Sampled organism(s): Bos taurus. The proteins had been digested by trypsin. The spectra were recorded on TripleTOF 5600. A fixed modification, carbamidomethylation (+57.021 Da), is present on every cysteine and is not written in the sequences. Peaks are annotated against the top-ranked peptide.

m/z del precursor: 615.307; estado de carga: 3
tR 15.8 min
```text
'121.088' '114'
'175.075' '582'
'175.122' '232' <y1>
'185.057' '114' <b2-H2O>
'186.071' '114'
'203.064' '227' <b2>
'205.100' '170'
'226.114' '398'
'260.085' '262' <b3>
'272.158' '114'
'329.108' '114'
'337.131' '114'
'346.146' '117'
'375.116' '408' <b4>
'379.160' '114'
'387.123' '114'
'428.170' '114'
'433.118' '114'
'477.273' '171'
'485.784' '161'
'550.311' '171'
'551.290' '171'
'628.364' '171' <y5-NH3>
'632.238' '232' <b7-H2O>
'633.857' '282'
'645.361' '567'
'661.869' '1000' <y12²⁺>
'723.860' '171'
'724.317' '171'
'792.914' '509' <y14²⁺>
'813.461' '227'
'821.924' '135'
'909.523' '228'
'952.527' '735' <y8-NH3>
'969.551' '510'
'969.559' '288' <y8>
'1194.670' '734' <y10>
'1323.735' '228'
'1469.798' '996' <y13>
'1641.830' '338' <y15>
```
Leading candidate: DSGDFGAPQPQVQSVRR - 90%
Molecular formula: C77H122N26O27 | Explained intensity: 53% | Cleavages seen: 7 of 16 | Observed mass: 1842.899 Da | Stretches of unproven order: D1-S2, G6-A7, P8-Q9, P10-R16